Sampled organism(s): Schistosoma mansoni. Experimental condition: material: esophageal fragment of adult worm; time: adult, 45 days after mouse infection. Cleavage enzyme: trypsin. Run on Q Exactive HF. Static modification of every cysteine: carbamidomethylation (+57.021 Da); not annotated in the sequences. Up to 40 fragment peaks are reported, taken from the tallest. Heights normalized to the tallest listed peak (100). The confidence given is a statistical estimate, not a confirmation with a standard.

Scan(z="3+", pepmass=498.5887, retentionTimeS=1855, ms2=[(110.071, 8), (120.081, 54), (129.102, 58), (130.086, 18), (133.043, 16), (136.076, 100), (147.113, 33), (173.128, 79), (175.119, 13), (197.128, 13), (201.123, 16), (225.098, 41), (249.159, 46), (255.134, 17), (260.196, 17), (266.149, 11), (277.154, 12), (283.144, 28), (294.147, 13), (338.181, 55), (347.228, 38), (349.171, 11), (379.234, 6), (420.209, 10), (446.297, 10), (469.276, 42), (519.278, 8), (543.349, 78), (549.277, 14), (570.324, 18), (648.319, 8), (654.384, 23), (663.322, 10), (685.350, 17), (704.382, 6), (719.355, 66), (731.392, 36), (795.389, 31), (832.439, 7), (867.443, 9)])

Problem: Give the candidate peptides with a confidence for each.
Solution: SHLPNNCQPVSLK (high)

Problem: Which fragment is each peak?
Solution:
m/z 110.071: immonium H
m/z 129.102: y1-H2O
m/z 130.086: y1-NH3
m/z 133.043: immonium C(cam)
m/z 147.113: y1
m/z 225.098: b2
m/z 260.196: y2
m/z 338.181: b3
m/z 347.228: y3
m/z 446.297: y4
m/z 543.349: y5
m/z 549.277: b5
m/z 654.384: y6-NH3
m/z 663.322: b6
Apparently also in the isolation window: YLAEVASDK/2 at m/z 498.25, with b2 277.154, y3 349.171, y4 420.209, y5 519.278, y6 648.319, y7 719.355, y8 832.439